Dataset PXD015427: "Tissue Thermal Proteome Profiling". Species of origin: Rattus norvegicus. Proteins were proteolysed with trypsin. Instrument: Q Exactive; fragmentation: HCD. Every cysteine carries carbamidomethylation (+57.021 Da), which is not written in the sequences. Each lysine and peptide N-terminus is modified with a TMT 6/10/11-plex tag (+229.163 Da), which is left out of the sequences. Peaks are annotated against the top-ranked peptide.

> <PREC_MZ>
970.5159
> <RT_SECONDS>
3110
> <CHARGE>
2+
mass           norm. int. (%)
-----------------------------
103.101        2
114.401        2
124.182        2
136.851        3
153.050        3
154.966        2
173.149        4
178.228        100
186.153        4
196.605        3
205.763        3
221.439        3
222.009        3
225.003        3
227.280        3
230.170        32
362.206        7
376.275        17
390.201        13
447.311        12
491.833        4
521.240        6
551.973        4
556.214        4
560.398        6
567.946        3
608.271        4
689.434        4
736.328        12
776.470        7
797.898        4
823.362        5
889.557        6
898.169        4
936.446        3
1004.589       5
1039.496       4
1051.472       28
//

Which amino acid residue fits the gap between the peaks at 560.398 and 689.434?
The gap equals 129.036 and corresponds to glutamate (E), which has a residue mass of 129.043.

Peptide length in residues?
13 residues long.

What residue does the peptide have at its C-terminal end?
Residue: lysine (K).

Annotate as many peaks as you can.
230.17 whole tag | 1051.47 b7 | 376.28 y1 | 390.20 b1 | 447.31 y2 | 736.33 b4 | 362.21 a1 | 776.47 y5 | 560.40 y3 | 521.24 b2 | 889.56 y6 | 1004.59 y7 | 823.36 b5 | 608.27 b3 | 689.43 y4 | 936.45 b6

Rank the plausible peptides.
CMSQSLDLSELAK
Assignment confidence: high, 99%